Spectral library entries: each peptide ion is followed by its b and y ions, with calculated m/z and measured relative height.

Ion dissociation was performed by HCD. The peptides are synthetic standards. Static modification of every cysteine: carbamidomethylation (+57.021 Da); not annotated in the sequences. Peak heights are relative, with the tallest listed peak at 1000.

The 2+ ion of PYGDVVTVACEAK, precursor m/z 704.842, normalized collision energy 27
1311.625 | 356 <y12>; 1148.562 | 1000 <y11>; 1091.540 | 156 <y10>
976.513 | 313 <y9>; 877.445 | 976 <y8>; 831.425 | 131 <b8>
778.376 | 850 <y7>; 732.356 | 97 <b7>; 677.329 | 339 <y6>
631.309 | 390 <b6>; 578.260 | 418 <y5>; 532.240 | 643 <b5>
507.223 | 217 <y4>; 433.172 | 743 <b4>; 347.193 | 66 <y3>
318.145 | 309 <b3>; 261.123 | 673 <b2>; 218.150 | 166 <y2>
147.113 | 208 <y1>

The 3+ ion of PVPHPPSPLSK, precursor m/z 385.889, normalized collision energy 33
862.478 | 31 <y8>; 725.419 | 1000 <y7>; 712.378 | 36 <b7>
628.366 | 349 <y6>; 531.314 | 91 <y5>; 529.803 | 18 <y10²⁺>
528.293 | 19 <b5>; 480.269 | 61 <y9²⁺>; 444.282 | 240 <y4>
431.743 | 81 <y8²⁺>; 431.240 | 129 <b4>; 363.213 | 312 <y7²⁺>
356.692 | 51 <b7²⁺>; 314.687 | 56 <y6²⁺>; 294.181 | 55 <b3>
266.160 | 16 <y5²⁺>; 234.145 | 182 <y2>; 197.128 | 194 <b2>
147.113 | 148 <y1>

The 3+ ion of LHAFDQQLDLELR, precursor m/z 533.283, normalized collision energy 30
1068.511 | 18 <b9>; 886.499 | 53 <y7>; 840.400 | 270 <b7>
758.441 | 438 <y6>; 712.341 | 199 <b6>; 645.357 | 1000 <y5>
584.283 | 276 <b5>; 530.330 | 344 <y4>; 469.256 | 92 <b4>
420.704 | 67 <b7²⁺>; 417.246 | 179 <y3>; 356.674 | 216 <b6²⁺>
322.187 | 117 <b3>; 292.645 | 31 <b5²⁺>; 288.203 | 163 <y2>
265.668 | 30 <y4²⁺>; 251.150 | 153 <b2>; 175.119 | 90 <y1>

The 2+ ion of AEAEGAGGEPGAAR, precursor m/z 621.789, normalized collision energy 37
1042.491 | 197 <y12>; 971.454 | 329 <y11>; 842.411 | 892 <y10>
785.390 | 309 <y9>; 714.353 | 937 <y8>; 657.331 | 242 <y7>
600.310 | 117 <y6>; 471.267 | 913 <y5>; 272.124 | 281 <b3>
201.087 | 1000 <b2>; 175.119 | 196 <y1>

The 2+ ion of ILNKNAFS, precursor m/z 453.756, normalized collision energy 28
801.462 | 52 <b7>; 793.420 | 550 <y7>; 680.336 | 1000 <y6>
654.393 | 360 <b6>; 583.356 | 64 <b5>; 566.293 | 156 <y5>
469.313 | 29 <b4>; 438.198 | 36 <y4>; 401.235 | 12 <b7²⁺>
397.214 | 22 <y7²⁺>; 341.218 | 34 <b3>; 327.700 | 39 <b6²⁺>
253.118 | 279 <y2>; 227.175 | 388 <b2>; 106.050 | 165 <y1>

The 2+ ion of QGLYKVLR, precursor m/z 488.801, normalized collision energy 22
848.535 | 222 <y7>; 802.482 | 155 <b7>; 791.514 | 298 <y6>
689.398 | 72 <b6>; 678.430 | 1000 <y5>; 515.366 | 676 <y4>
462.235 | 144 <b4>; 424.771 | 562 <y7²⁺>; 396.261 | 336 <y6²⁺>
387.271 | 688 <y3>; 339.719 | 183 <y5²⁺>; 299.171 | 475 <b3>
288.203 | 254 <y2>; 186.087 | 306 <b2>; 175.119 | 348 <y1>

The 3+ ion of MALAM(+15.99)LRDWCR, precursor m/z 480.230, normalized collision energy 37
654.321 | 279 <y10²⁺>; 636.256 | 374 <y4>; 618.802 | 297 <y9²⁺>
562.260 | 258 <y8²⁺>; 526.742 | 59 <y7²⁺>; 521.229 | 1000 <y3>
453.224 | 254 <y6²⁺>; 396.682 | 53 <y5²⁺>; 335.150 | 74 <y2>
316.169 | 56 <b3>; 203.085 | 443 <b2>; 175.119 | 850 <y1>